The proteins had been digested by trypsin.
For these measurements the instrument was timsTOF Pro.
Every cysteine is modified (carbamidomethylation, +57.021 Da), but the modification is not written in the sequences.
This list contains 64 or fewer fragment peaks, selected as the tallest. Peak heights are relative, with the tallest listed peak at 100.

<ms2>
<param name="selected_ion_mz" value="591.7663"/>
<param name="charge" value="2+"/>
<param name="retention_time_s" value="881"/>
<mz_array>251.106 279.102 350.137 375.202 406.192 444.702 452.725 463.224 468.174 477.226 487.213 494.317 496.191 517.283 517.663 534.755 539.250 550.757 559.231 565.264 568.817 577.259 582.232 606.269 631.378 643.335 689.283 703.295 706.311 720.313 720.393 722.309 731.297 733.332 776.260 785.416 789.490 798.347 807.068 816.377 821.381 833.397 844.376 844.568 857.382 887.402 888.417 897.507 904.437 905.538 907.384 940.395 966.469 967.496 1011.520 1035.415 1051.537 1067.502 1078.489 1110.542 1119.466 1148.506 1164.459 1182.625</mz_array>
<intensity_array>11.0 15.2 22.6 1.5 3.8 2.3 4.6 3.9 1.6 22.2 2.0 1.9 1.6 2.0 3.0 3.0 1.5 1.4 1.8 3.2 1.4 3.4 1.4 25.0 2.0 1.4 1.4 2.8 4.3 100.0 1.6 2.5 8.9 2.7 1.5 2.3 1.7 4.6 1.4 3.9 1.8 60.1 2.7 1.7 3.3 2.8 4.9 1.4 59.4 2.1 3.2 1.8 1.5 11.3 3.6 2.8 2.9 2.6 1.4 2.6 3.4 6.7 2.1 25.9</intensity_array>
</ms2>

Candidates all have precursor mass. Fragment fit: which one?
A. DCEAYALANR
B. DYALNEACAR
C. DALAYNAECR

B. Match counts for b and y ions: 1 for A, 13 for B and 1 for C.

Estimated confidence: 0.99
Fragment ions: y6 at 720.31, y7 at 833.40, y8 at 904.44, y5 at 606.27, b3 at 350.14, y4 at 477.23, b2 at 279.10, a2 at 251.11, y8^2 at 452.73, b6 at 706.31, y7-NH3 at 816.38, b4 at 463.22, y3 at 406.19, b5 at 577.26, y8-NH3 at 887.40, y6-NH3 at 703.30, y9 at 1067.50, b6-NH3 at 689.28